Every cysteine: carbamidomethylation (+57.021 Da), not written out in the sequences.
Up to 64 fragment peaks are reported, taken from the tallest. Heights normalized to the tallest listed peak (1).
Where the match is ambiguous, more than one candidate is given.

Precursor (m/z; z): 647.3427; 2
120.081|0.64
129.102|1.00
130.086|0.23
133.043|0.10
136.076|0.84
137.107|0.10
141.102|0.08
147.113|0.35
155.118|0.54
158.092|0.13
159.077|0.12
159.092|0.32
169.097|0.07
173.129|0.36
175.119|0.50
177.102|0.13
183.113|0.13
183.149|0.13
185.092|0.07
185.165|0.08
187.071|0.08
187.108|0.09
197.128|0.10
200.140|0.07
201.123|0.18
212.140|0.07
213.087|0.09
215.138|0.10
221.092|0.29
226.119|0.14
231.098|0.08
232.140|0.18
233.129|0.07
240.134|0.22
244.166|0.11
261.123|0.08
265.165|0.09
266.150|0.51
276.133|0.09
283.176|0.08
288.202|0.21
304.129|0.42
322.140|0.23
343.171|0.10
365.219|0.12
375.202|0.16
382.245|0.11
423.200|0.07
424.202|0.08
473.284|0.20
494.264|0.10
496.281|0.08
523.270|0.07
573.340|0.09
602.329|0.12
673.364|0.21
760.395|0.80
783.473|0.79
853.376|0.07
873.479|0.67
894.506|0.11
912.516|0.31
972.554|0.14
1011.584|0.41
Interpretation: YGTVLSAELNAR
ID confidence: very high
Elemental formula: C56H92N16O19
Theoretical neutral mass: 1292.6725 Da
Bond coverage: 8 of 11
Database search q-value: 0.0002
Taxon: Treponema denticola
Fragment ions:
120.081|0.64 ?
129.102|1.00 ?
130.086|0.23 ?
133.043|0.10 ?
136.076|0.84 imm Y
137.107|0.10 ?
141.102|0.08 ?
147.113|0.35 ?
155.118|0.54 ?
158.092|0.13 y(1)-NH3
159.077|0.12 ?
159.092|0.32 ?
169.097|0.07 ?
173.129|0.36 ?
175.119|0.50 y(1)
177.102|0.13 ?
183.113|0.13 ?
183.149|0.13 ?
185.092|0.07 ?
185.165|0.08 ?
187.071|0.08 ?
187.108|0.09 ?
197.128|0.10 ?
200.140|0.07 ?
201.123|0.18 ?
212.140|0.07 ?
213.087|0.09 ?
215.138|0.10 ?
221.092|0.29 b(2)
226.119|0.14 ?
231.098|0.08 ?
232.140|0.18 ?
233.129|0.07 ?
240.134|0.22 ?
244.166|0.11 ?
261.123|0.08 ?
265.165|0.09 ?
266.150|0.51 ?
276.133|0.09 ?
283.176|0.08 ?
288.202|0.21 ?
304.129|0.42 b(3)-H2O
322.140|0.23 b(3)
343.171|0.10 y(3)-NH3
365.219|0.12 ?
375.202|0.16 ?
382.245|0.11 ?
423.200|0.07 ?
424.202|0.08 ?
473.284|0.20 y(4)
494.264|0.10 ?
496.281|0.08 ?
523.270|0.07 ?
573.340|0.09 ?
602.329|0.12 y(5)
673.364|0.21 y(6)
760.395|0.80 y(7)
783.473|0.79 ?
853.376|0.07 ?
873.479|0.67 y(8)
894.506|0.11 ?
912.516|0.31 ?
972.554|0.14 y(9)
1011.584|0.41 ?

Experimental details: The sample was taken from Treponema denticola ATCC 35405. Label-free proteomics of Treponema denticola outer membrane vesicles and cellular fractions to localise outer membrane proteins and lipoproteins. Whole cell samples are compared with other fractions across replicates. Experimental condition: strain: ATCC 35405. Proteolysis was carried out with trypsin. Run on Q Exactive.